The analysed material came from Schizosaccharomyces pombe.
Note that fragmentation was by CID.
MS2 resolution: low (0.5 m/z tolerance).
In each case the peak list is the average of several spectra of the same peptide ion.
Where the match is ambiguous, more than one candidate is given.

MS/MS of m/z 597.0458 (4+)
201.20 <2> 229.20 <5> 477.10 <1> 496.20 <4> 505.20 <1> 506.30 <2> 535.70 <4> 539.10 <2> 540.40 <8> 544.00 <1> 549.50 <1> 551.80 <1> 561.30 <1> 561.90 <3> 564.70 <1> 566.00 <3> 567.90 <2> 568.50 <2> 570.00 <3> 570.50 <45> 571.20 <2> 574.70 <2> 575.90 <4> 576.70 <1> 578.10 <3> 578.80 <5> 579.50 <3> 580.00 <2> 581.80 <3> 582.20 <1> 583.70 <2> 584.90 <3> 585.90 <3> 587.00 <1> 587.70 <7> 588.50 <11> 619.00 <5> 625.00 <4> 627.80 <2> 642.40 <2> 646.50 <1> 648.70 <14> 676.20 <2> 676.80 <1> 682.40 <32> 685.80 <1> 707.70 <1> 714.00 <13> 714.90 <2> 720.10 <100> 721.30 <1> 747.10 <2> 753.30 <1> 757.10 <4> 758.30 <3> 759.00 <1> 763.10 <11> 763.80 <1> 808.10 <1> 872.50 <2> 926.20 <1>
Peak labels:
* 578.10 = y11++
* 648.70 = y18+++
* 682.40 = y19+++ +T
* 720.10 = y20+++ +L
* 763.10 = y21+++ +E
* 229.20 = b2+ +VE
* 714.00 = y20-H2O+++
* 496.20 = b5-H2O+
* 201.20 = a2+
Peptide matches: {"VELTAEQVSHHGPESAAHVVC(+57.02)K": 0.99}
PTMs: carbamidomethylation on C21; Molecular formula: C101H161N31O34S; Intensity explained: 52%; Species: Schizosaccharomyces pombe